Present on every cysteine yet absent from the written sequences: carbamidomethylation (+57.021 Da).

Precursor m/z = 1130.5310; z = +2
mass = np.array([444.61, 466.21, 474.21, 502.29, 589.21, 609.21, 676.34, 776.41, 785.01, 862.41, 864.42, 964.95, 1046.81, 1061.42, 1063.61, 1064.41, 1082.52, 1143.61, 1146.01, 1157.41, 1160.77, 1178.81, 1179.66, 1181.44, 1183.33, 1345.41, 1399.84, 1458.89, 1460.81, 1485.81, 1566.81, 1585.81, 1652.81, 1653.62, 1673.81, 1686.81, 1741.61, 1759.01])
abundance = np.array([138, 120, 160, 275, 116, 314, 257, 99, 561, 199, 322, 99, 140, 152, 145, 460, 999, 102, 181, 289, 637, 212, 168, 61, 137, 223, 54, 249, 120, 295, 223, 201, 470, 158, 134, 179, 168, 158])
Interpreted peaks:
mz,ion
1082.52,y10
1160.77,b11-H2O
1485.81,b14
502.29,y4
676.34,y6
1458.89,y13
1566.81,b15-H2O
1178.81,b11
862.41,y8
1179.66,b11 M+1
1759.01,b17
1061.42,b10-H2O
589.21,y5
1181.44,y11
Proposed peptide: FGEAGININYVYGSVSSPEEK (prob. 0.90)
Mods: none
Molecular formula: C101H150N24O35
Theoretical neutral mass: 2259.0695 Da
Precursor mass error: -9.8 ppm
Explained intensity: 45%
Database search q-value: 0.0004
Source protein: Amino acid-binding ACT domain-containing protein (dsmv_2894, S7UUU7)
Residues: 121-141
Residues whose order the peaks leave open: F1-I8, N9-Y10, Y12-G13, P18-K21

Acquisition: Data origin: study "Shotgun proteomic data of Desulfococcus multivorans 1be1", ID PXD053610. The analysed material came from Desulfococcus multivorans DSM 2059. Sample details: strain: 1be1 (DSM 2059); material: cells; extract: whole-cell lysate, tryptic digest (soluble proteins, shotgun). The enzyme used for digestion was trypsin. Measurements were performed with Bruker Daltonics amaZon series as the instrument. Fragments were measured at unit resolution, so match them within 0.5 m/z.